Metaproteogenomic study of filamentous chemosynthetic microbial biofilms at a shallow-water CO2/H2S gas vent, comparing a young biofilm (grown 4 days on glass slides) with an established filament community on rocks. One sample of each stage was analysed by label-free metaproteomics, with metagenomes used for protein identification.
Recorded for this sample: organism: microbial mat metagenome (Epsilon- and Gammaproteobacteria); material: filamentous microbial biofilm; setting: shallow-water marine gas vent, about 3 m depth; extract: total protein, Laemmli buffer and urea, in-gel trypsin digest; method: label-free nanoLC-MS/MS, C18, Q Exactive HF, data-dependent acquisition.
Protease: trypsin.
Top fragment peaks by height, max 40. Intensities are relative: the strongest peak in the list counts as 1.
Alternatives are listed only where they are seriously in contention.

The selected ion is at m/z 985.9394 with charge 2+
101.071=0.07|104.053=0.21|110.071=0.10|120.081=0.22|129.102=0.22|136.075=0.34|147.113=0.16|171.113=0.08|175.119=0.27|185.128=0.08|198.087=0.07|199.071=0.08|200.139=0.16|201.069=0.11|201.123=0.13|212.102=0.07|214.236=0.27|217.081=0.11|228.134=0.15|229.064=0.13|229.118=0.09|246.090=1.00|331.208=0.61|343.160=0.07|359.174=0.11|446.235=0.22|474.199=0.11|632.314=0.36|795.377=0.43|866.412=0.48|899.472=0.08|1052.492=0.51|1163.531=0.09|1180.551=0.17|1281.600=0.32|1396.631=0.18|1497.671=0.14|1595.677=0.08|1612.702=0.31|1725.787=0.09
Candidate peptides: {"MNIDTDTQWAYWDGVR": "high"}
Modifications: none
Calculated monoisotopic mass: 1969.8629 Da
Precursor error: +0.7 ppm
Share of listed intensity explained: 83%
Cleavages seen: 13 of 15
Measured neutral mass: 1969.864 Da
Labelled peaks:
y1 175.12
y3 331.21
y4 446.24
y5 632.31
y6 795.38
y7 866.41
y8 1052.49
y9 1180.55
y10 1281.60
y11 1396.63
y12 1497.67
y13 1612.70
y14 1725.79
b2 246.09
b3 359.17
b4 474.20
y9-NH3 1163.53
y13-NH3 1595.68
b2-NH3 229.06
int(DT-H2O) 199.07
int(NI-CO) 200.14
int(ID-CO) 201.12
int(DT) 217.08
int(NI) 228.13
int(ID) 229.12
int(NID) 343.16
imm. Q 101.07
imm. M 104.05
imm. Y 136.08